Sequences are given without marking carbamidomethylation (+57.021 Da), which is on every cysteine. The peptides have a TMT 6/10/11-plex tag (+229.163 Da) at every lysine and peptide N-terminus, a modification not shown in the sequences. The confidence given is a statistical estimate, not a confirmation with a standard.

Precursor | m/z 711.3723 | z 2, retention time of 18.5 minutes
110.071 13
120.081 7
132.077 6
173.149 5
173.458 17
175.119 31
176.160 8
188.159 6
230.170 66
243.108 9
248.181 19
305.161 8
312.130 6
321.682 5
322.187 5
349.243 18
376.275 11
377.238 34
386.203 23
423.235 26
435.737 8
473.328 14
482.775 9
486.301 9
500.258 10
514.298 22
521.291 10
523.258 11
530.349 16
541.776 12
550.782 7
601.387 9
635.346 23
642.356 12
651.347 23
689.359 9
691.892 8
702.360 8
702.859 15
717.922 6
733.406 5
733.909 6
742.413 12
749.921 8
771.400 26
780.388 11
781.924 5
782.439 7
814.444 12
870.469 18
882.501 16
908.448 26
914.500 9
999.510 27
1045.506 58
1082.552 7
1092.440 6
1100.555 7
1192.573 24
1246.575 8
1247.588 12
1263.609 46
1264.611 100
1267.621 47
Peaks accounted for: y1 at 175.119; y2 at 322.187; y3 at 423.235; y5 at 651.347; y6 at 780.388; y7 at 908.448; y8 at 1045.506; y8++ at 523.258; b1 at 377.238; b2 at 514.298; b3 at 642.356; b4 at 771.400; b4++ at 386.203; b5 at 870.469; b5++ at 435.737; b6 at 999.510; b6++ at 500.258; b7 at 1100.555; b7++ at 550.782; y2-NH3 at 305.161; b7-H2O at 1082.552; b7-H2O++ at 541.776; a1 at 349.243; a2 at 486.301; parent-H2O++ at 702.360; parent-NH3++ at 702.859; imm H at 110.071; imm F at 120.081; intact tag at 230.170
Potential peptides:
1. FHQEVETFR [99%]
Mods: only the fixed ones
Mass error: -0.1 ppm
Explained intensity: 51%
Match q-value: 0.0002
Protein match: Islet cell autoantigen 1 (ICA1, Q05084)
Protein positions: 137-145
Protein's organism: Homo sapiens
Neutral mass: 1420.730 Da

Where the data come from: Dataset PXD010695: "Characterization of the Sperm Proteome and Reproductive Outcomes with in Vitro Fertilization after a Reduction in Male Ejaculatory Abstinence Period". Origin (species): Homo sapiens. Sample details: material: sperm from semen; clinical group: normal. Proteolysis: trypsin. MS/MS on Orbitrap Fusion, fragmentation by HCD.